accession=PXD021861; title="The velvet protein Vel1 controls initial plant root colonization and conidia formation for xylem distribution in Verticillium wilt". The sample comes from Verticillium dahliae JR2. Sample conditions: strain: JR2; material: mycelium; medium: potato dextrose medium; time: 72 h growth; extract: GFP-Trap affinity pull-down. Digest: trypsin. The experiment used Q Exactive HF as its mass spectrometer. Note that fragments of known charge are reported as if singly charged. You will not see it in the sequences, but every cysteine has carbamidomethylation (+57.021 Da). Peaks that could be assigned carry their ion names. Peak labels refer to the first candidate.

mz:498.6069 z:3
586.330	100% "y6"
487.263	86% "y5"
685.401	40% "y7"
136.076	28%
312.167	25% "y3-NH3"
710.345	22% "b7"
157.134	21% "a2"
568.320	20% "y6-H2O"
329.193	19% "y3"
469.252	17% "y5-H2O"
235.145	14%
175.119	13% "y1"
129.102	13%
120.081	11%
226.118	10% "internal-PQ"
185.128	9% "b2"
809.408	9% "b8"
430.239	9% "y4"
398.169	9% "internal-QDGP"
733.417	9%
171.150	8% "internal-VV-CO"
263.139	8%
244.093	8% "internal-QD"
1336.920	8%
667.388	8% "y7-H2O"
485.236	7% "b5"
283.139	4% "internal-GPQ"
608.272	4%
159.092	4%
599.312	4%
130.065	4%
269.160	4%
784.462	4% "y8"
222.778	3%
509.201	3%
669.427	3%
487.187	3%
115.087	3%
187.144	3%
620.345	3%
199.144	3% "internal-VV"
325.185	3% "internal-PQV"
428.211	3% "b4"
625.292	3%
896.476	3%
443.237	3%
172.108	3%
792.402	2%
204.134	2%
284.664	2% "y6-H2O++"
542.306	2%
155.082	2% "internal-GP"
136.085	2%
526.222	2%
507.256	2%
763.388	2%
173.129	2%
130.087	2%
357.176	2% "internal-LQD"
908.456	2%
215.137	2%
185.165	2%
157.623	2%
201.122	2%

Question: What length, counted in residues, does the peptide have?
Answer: Its length is 15 residues.

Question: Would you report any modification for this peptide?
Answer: The answer is no.

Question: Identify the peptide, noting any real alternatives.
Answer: ALQDGPQVVVGTPGR
Confidence in the match: almost certain
Lower-ranked matches: none

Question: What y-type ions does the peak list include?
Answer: y1, y3, y4, y5, y6, y7 and y8.

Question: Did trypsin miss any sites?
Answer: No missed cleavages.

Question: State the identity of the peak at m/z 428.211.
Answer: For m/z 428.211, the assignment is b4: the first 4 residues (ALQD), charge 1+.